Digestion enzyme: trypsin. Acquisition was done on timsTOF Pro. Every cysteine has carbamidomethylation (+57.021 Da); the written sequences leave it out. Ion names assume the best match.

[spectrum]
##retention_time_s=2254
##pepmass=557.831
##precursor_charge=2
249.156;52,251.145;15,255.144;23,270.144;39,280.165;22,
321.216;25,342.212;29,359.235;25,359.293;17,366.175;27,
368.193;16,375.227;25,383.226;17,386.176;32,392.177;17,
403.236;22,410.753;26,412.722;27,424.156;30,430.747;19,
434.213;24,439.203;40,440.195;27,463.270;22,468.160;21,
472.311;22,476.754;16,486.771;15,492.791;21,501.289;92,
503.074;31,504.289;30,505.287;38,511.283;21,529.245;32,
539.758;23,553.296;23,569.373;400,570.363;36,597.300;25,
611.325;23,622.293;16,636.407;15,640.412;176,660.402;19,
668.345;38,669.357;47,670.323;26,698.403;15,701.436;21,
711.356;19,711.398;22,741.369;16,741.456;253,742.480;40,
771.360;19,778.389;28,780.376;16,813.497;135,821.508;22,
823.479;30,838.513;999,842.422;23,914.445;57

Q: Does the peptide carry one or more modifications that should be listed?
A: Negative.

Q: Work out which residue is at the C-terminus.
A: Arginine, R.

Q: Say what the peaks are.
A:
359.235  y3
569.373  y5
640.412  y6
741.456  y7
838.513  y8
501.289  y9++
342.212  y3-NH3
410.753  y8-H2O++
249.156  a2
270.144  int(PTA)
383.226  int(TAPL)

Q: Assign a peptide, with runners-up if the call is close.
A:
1. LYPTAPLLAR: confident, 99%

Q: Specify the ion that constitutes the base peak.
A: m/z 838.513: y8, the last 8 residues (PTAPLLAR), charge 1+.